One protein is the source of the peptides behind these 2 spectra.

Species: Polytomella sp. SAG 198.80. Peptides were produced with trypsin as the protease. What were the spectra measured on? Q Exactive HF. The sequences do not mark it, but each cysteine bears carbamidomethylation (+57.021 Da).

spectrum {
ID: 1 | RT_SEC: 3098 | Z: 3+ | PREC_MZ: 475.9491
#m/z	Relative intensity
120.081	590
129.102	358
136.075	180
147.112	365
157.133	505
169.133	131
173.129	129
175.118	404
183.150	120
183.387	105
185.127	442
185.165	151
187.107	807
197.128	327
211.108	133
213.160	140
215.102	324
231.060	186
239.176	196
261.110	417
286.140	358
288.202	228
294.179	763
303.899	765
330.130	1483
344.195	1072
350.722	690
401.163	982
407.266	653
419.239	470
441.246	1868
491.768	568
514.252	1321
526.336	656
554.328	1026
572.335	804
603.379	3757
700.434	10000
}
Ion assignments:
m/z 147.112: y1 +K
m/z 407.266: y3 +FI
m/z 603.379: y5 +PV
m/z 700.434: y6 +P
m/z 350.722: y6++
m/z 185.127: b2 +AI
m/z 514.252: b5 +VDD
m/z 129.102: y1-H2O
m/z 157.133: a2
m/z 169.133: internal PV-CO
m/z 185.165: internal IV-CO
m/z 187.107: internal VD-CO
m/z 197.128: internal PV
m/z 213.160: internal IV
m/z 215.102: internal VD
m/z 231.060: internal DD
m/z 294.179: internal PPV
m/z 330.130: internal VDD
m/z 344.195: internal PVF
m/z 441.246: internal PPVF
m/z 554.328: internal PPVFI
m/z 120.081: imm F
Proposed peptide: AIVDDVIPPVFIK - 0.99

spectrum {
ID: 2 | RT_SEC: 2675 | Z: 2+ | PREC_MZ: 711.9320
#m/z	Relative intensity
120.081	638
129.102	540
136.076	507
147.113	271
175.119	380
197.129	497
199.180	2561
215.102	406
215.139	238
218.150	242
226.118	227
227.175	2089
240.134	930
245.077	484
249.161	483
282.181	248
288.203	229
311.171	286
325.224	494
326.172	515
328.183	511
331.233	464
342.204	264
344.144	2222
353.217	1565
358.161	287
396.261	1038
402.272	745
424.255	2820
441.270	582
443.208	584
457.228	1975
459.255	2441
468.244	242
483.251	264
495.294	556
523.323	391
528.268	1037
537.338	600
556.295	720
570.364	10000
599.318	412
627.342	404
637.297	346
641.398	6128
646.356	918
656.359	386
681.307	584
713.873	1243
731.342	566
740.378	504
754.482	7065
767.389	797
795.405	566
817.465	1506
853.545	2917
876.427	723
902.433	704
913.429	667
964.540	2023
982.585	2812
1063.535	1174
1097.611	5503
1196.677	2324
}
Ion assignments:
m/z 147.113: y1 +K
m/z 218.150: y2 +A
m/z 331.233: y3 +L
m/z 402.272: y4 +A
m/z 570.364: y6 +PA
m/z 641.398: y7 +A
m/z 754.482: y8 +L
m/z 853.545: y9 +V
m/z 982.585: y10 +E
m/z 1097.611: y11 +D
m/z 1196.677: y12 +V
m/z 227.175: b2 +LI
m/z 441.270: b4 +VD
m/z 129.102: y1-H2O
m/z 199.180: a2
m/z 215.102: internal VD
m/z 240.134: internal APA
m/z 245.077: internal DE
m/z 282.181: internal LAP
m/z 311.171: internal APAA
m/z 342.204: internal EVL
m/z 344.144: internal VDE
m/z 353.217: internal LAPA
m/z 424.255: internal PAALA
m/z 457.228: internal IVDE
Proposed peptide: LIVDEVLAPAALAK - 0.99

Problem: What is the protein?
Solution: MI domain-containing protein (PPAR00522_LOCUS18291, A0A7S0VHJ9, Polytomella parva).

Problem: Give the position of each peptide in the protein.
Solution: AIVDDVIPPVFIK (212-224), LIVDEVLAPAALAK (573-586).

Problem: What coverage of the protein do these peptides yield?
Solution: 27 of 873 residues, which is 3%.